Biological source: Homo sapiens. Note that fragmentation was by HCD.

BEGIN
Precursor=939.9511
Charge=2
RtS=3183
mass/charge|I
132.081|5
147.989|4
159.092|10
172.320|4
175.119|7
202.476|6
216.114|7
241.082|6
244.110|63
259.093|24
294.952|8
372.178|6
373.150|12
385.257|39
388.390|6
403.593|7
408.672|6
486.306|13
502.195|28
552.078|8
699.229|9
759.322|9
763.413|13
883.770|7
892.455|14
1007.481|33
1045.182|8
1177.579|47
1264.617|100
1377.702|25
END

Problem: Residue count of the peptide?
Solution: Residue count: 16.

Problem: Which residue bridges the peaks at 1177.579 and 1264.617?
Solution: Observed difference: 87.038. Matching residue: serine (S). Residue mass: 87.032.

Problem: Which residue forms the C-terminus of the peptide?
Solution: Arginine (R).

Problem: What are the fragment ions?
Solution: 175.119 is y1, 385.257 is y3, 486.306 is y4, 763.413 is y6, 892.455 is y7, 1007.481 is y8, 1177.579 is y10, 1264.617 is y11, 1377.702 is y12, 244.110 is b2, 373.150 is b3, 502.195 is b4, 759.322 is b7, 216.114 is a2, 241.082 is internal EE-H2O, 259.093 is internal EE, 372.178 is internal EEI, 159.092 is imm(W)

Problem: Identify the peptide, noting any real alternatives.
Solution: GWEEISGLDENYTPIR
Probability correct: 99%
Other candidates: none found

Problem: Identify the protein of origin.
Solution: Ephrin type-A receptor 7 (EPHA7, Q15375), residues 54 to 69.

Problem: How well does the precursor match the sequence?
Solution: The theoretical value, m/z 939.9471, yields a relative error of +4.3 ppm.

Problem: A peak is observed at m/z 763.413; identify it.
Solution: The m/z 763.413 peak is y6, meaning the last 6 residues (NYTPIR), charge 1+.

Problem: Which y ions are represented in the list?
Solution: y1, y3, y4, y6, y7, y8, y10, y11 and y12.